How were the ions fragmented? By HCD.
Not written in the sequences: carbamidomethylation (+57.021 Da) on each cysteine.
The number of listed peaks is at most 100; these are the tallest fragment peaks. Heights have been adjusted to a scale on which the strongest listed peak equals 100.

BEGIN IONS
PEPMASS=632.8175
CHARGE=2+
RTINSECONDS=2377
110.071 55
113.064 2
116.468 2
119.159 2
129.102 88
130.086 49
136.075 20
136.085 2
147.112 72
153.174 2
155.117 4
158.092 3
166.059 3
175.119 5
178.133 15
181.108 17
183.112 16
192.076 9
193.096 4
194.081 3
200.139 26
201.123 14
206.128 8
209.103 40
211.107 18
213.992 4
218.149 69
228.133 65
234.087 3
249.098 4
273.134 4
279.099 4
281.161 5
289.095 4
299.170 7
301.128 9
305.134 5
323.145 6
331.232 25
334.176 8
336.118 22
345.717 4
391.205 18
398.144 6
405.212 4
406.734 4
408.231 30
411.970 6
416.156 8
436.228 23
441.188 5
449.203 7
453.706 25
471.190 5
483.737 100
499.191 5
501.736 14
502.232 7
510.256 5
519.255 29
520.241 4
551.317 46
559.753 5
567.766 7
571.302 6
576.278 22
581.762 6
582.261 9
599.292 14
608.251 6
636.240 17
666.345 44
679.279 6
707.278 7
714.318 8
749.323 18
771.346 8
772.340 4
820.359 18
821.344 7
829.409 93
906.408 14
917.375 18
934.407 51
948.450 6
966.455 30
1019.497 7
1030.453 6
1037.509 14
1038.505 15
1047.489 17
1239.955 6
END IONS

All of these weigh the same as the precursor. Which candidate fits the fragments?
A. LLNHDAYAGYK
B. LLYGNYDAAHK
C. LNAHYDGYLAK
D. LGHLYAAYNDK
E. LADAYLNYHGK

Answer C: LNAHYDGYLAK. Match counts for b and y ions: 2 for A, 2 for B, 19 for C, 2 for D and 2 for E.

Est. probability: 99%
Fragment ions: 483.737 = y8(2+), 829.409 = y7, 129.102 = y1-H2O, 147.112 = y1, 218.149 = y2, 228.133 = b2, 110.071 = imm H, 934.407 = b8, 130.086 = y1-NH3, 551.317 = y5, 666.345 = y6, 209.103 = internal AH, 408.231 = a4, 966.455 = y8, 519.255 = y9(2+), 200.139 = a2, 331.232 = y3, 436.228 = b4, 576.278 = y10(2+), 336.118 = internal YDG, 136.075 = imm Y, 917.375 = b8-NH3, 211.107 = b2-NH3, 1047.489 = b9, 181.108 = internal AH-CO, 1038.505 = y9 isotope, 599.292 = b5, 906.408 = a8, 201.123 = y2-NH3, 1037.509 = y9, 301.128 = internal HY, 582.261 = b5-NH3, 714.318 = b6, 771.346 = b7, 334.176 = internal GYL, 416.156 = internal HYD, 1019.497 = y9-H2O, 299.170 = b3, 449.203 = internal DGYL, 567.766 = y10-NH3(2+), 1030.453 = b9-NH3, 948.450 = y8-H2O, 323.145 = internal NAH, 510.256 = y9-H2O(2+), 281.161 = b3-H2O, 405.212 = internal GYLA, 273.134 = internal HY-CO, 279.099 = internal YD